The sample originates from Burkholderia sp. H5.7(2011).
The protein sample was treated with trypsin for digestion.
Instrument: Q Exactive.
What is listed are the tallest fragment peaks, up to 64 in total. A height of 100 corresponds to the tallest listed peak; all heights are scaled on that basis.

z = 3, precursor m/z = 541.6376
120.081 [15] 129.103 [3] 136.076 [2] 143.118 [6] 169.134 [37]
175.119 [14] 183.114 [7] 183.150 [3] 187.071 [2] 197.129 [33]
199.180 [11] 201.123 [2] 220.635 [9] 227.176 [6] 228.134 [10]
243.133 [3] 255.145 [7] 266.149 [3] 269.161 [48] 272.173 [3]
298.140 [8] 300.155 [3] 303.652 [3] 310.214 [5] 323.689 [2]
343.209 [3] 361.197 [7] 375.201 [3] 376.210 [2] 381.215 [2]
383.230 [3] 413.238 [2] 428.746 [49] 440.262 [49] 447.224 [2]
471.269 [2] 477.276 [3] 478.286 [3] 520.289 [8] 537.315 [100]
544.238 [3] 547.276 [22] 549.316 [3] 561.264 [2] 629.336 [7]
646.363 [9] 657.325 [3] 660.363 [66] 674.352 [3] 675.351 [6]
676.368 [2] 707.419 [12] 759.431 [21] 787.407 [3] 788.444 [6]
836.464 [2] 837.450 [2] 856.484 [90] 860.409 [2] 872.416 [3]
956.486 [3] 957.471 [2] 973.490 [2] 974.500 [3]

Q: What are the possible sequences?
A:
  LLGEFNLEGIPPAPR, probability 99%

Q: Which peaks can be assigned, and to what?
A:
537.315	y5
440.262	y4
269.161	y5++
120.081	imm F
175.119	y1
707.419	y7
199.180	a2
220.635	y4++
520.289	y5-NH3
255.145	y2-NH3
227.176	b2
300.155	LGE internal
272.173	y2
674.352	b6
343.209	y3
657.325	b6-NH3
375.201	FNL internal
266.149	PPA internal
836.464	y8
447.224	LGEF internal
413.238	b4

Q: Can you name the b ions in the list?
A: b2, b4 and b6.

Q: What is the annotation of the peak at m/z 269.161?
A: m/z 269.161 corresponds to y5++, i.e. the last 5 residues (PPAPR), charge 2+.

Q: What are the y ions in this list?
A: y1, y2, y3, y4, y5, y7 and y8.